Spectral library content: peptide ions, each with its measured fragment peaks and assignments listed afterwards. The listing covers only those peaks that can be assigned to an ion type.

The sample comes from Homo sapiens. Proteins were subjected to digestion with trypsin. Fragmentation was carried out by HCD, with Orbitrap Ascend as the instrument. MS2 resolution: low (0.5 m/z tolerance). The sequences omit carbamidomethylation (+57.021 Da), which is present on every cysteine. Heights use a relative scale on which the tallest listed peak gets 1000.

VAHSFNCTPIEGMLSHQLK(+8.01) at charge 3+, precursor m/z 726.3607
(155.14, 326) = y1
(308.09, 356) = b3
(351.30, 290) = y9 3+
(395.29, 314) = b4
(396.19, 380) = y3
(533.42, 482) = y4
(542.27, 276) = b5
(620.38, 275) = y5
(630.73, 455) = y11 2+
(656.30, 652) = b6
(669.83, 384) = y17 3+
(733.41, 465) = y6
(816.34, 367) = b7
(864.43, 381) = y7
(917.40, 494) = b8
(921.66, 1000) = y8
(1050.68, 757) = y9
(1260.74, 920) = y11
Posterior probability: 99%

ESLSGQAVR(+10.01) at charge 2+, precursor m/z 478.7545
(185.07, 382) = y1
(199.04, 114) = b2-H2O
(217.03, 100) = b2
(266.21, 104) = y2-H2O
(284.14, 353) = y2
(355.21, 168) = y3
(456.22, 147) = b5-H2O
(483.29, 112) = y4
(540.35, 497) = y5
(627.39, 1000) = y6
(655.39, 178) = b7-H2O
(673.41, 376) = b7
(740.54, 267) = y7
Posterior probability: 99%

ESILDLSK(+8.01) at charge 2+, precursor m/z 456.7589
(137.07, 190) = y1-H2O
(155.11, 169) = y1
(189.14, 64) = a2
(199.14, 158) = b2-H2O
(217.05, 41) = b2
(224.11, 94) = y2-H2O
(242.13, 454) = y2
(312.11, 57) = b3-H2O
(355.25, 317) = y3
(425.23, 48) = b4-H2O
(452.24, 63) = y4-H2O
(470.32, 790) = y4
(565.34, 70) = y5-H2O
(583.41, 1000) = y5
(584.37, 41) = y5 13C
(696.51, 238) = y6
(783.56, 106) = y7
Posterior probability: 99%